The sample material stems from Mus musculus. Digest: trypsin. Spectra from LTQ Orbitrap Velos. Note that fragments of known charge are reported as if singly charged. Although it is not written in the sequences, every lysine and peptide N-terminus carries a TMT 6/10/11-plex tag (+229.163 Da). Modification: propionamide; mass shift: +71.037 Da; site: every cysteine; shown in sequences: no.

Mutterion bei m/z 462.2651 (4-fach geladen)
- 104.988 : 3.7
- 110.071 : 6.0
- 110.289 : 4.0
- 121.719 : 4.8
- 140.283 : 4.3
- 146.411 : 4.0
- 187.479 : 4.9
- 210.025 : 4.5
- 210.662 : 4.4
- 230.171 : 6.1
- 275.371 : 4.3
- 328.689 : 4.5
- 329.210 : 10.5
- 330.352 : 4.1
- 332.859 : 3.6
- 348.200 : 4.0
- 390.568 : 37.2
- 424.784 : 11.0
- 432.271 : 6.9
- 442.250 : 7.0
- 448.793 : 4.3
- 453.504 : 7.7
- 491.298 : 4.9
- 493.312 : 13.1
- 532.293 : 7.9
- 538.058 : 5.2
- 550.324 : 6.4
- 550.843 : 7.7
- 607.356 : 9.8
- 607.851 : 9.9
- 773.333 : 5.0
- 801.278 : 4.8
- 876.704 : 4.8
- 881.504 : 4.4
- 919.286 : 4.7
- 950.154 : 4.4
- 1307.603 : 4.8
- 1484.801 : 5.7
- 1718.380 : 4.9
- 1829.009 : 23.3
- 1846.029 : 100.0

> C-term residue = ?
Lysine (K)

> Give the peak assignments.
110.07 → imm. H
230.17 → intact tag
329.21 → y(4)+++
424.78 → y(3)++
491.30 → y(2)
493.31 → y(4)++
532.29 → b(3)
607.36 → y(6)++
1846.03 → parent

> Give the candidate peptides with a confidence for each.
TNSTNNHKDK
Match probability: 0.99

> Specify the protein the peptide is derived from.
Neuroplastin (Nptn, P97300), residues 380 to 389.

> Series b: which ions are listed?
b3.

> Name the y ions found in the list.
y2, y3, y4 and y6.